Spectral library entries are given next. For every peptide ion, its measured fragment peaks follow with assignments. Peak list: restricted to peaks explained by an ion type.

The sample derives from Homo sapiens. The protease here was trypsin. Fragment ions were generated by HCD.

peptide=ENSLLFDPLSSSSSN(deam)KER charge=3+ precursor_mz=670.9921
102.0558   8 "a1+" / 120.0808   40 "Imm-F" / 173.1287   24 "int SL-CO"
175.1195   24 "y1+" / 183.1494   54 "int PL-CO" / 185.0915   9 "int DP-CO"
201.1236   23 "int SL" / 211.1443   27 "int PL" / 213.0861   8 "int DP"
226.0820   29 "b2-H2O+" / 244.0938   9 "b2+" / 263.1013   6 "int FD"
280.1658   7 "int PLS-H2O" / 298.1765   10 "int PLS" / 313.1143   51 "b3-H2O+"
326.1711   11 "int DPL" / 331.1249   12 "b3+" / 426.1976   21 "b4-H2O+"
432.2551   100 "y3+" / 491.7177   7 "y9++" / 539.2722   7 "b5-H2O+"
547.2859   12 "y4+" / 596.7900   49 "y11++" / 634.3197   10 "y5+"
721.3426   20 "y6+" / 808.3746   13 "y7+" / 895.4082   38 "y8+"
982.4439   93 "y9+" / 1095.5179   11 "y10+" / 1175.5485   8 "y11-NH3+"
1192.5713   12 "y11+"
Probability correct: 0.99

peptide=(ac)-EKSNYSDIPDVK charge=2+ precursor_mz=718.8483
129.1021   4 "y1-H2O+" / 130.0863   4 "y1-NH3+" / 136.0751   2 "Imm-Y"
147.1124   10 "y1+" / 213.0864   11 "int PD" / 228.1702   2 "y2-H2O+"
246.1812   33 "y2+" / 282.1446   56 "b2-H2O+" / 300.1552   14 "b2+"
312.1528   3 "int PDV" / 361.2088   3 "y3+" / 369.1759   13 "b3-H2O+"
458.2605   100 "y4+" / 483.2199   10 "b4-H2O+" / 571.3423   15 "y5+"
646.2837   42 "b5-H2O+" / 686.3747   4 "y6+" / 773.4011   27 "y7+"
936.4719   12 "y8+" / 961.4243   4 "b8-H2O+" / 979.4460   3 "b8+"
1050.4980   3 "y9+" / 1137.5575   24 "y10+"
Probability correct: 0.99